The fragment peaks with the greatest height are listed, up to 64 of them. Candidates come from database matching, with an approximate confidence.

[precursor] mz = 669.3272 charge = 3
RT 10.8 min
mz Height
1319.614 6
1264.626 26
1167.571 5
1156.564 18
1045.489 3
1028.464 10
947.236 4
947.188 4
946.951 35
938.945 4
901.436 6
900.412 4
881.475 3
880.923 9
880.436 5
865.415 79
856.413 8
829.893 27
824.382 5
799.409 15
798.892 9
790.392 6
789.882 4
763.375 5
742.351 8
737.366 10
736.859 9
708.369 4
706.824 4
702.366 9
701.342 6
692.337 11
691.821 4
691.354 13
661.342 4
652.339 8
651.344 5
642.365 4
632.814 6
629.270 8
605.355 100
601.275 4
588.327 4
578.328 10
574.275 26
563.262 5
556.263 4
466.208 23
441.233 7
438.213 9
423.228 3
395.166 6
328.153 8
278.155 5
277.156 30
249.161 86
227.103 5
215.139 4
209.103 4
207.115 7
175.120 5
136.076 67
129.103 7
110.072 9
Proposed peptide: IYAGEAHPHEAQKPETLD
Chance of being right: 0.99
Could also be: none in contention
PTMs: none | Chemical formula: C88H132N24O30 | Calculated monoisotopic mass: 2004.9541 Da | Explained intensity: 64% | Cleavages seen: 10 of 17 | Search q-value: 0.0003 | Cleavage: one end was not made by the enzyme | Order not shown by the fragments: A3-E5, H9-Q12, P14-E15, L17-D18
Fragment ions: [(574.275, "y(5)"), (702.366, "y(6)"), (1167.571, "y(10)"), (1264.626, "y(11)"), (632.814, "y(11)++"), (701.342, "y(12)++"), (736.859, "y(13)++"), (865.415, "y(16)++"), (946.951, "y(17)++"), (277.156, "b(2)"), (742.351, "b(7)"), (829.893, "b(15)++"), (880.436, "b(16)++"), (556.263, "y(5)-H2O"), (692.337, "y(12)-H2O++"), (856.413, "y(16)-H2O++"), (249.161, "a(2)"), (209.103, "int(AH)"), (215.139, "int(TL)"), (227.103, "int(PE)"), (328.153, "int(PET)"), (395.166, "int(GEAH)"), (441.233, "int(PETL)"), (466.208, "int(HEAQ)"), (563.262, "int(PHEAQ)"), (691.354, "int(PHEAQK)"), (110.072, "H immonium"), (136.076, "Y immonium"), (737.366, "y(13)++ M+1")]

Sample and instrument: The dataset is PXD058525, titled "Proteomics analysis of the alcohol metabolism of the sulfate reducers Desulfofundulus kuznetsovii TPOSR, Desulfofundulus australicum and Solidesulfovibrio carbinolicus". The digesting enzyme was trypsin. Acquisition: HCD on Orbitrap Exploris 480.